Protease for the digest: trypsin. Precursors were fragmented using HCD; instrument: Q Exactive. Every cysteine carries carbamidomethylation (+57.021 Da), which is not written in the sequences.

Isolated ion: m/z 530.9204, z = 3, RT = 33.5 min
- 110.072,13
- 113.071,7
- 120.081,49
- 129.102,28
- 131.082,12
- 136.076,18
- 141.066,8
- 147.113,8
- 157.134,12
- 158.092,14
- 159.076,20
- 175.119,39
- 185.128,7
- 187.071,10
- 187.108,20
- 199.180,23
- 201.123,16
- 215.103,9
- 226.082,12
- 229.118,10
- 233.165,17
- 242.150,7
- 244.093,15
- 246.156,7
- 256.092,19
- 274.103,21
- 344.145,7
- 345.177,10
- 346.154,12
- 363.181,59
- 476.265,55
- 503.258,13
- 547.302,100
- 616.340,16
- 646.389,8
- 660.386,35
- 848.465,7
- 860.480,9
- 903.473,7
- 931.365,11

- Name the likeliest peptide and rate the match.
  ASDVDAENELALGMR 0.99

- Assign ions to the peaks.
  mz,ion
131.082,a2
141.066,b2-18
157.134,internal LA-28
158.092,y1-17
159.076,b2
175.119,y1
185.128,internal LA
187.071,internal DA
187.108,internal DV-28
215.103,internal DV
226.082,internal EN-18
242.150,internal ALG
244.093,internal EN
256.092,b3-18
274.103,b3
346.154,y3-17
363.181,y3
476.265,y4
547.302,y5
660.386,y6
903.473,y8
931.365,b9

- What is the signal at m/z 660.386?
  m/z 660.386 is assigned as y6, that is, the last 6 residues (LALGMR), charge 1+.

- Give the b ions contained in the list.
  b2, b3 and b9.

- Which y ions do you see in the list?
  y1, y3, y4, y5, y6 and y8.